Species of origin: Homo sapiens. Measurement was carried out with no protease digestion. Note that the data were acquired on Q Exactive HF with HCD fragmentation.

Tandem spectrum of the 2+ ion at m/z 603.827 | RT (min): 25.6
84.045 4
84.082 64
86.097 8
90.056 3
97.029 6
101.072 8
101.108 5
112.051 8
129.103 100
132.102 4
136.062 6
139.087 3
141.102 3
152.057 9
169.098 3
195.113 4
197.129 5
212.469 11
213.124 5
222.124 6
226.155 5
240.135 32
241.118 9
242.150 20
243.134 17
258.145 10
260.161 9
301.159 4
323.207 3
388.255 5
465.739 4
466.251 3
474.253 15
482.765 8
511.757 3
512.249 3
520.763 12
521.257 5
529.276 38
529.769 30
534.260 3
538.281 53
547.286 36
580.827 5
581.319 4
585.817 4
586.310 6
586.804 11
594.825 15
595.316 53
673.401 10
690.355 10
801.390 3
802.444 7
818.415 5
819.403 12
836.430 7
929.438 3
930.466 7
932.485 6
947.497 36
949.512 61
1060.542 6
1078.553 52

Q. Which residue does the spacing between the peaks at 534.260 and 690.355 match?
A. The interval measures 156.095 and matches arginine (R), residue mass 156.101.

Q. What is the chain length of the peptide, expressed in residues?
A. It contains 9 residues.

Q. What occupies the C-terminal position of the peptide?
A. L/I, that is, leucine or isoleucine.

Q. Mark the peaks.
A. y(1) (132.102), y(2) (260.161), y(3) (388.255), y(5) (673.401), y(6) (802.444), y(7) (949.512), y(8) (1078.553), b(2) (258.145), b(4) (534.260), b(5) (690.355), b(6) (819.403), b(7) (947.497), b(7)++ (474.253), b(8)++ (538.281), y(2)-H2O (242.150), y(2)-NH3 (243.134), y(7)-NH3 (932.485), y(7)-H2O++ (466.251), y(8)-H2O (1060.542), b(2)-H2O (240.135), b(2)-NH3 (241.118), b(6)-H2O (801.390), b(7)-NH3 (930.466), b(7)-NH3++ (465.739), b(8)-H2O++ (529.276), b(8)-NH3++ (529.769), a(1) (101.108), prec-H2O++ (594.825), prec-NH3++ (595.316), immonium E-H2O (84.045), immonium K-NH3 (84.082), immonium L/I (86.097), immonium Q (101.072)

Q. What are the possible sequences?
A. KEFEREKQL, very strong, 99%

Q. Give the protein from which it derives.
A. Biogenesis of lysosome-related organelles complex 1 subunit 6 (BLOC1S6, Q9UL45), residues 156 to 164.

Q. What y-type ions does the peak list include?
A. y1, y2, y3, y5, y6, y7 and y8.

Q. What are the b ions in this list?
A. b2, b4, b5, b6, b7 and b8.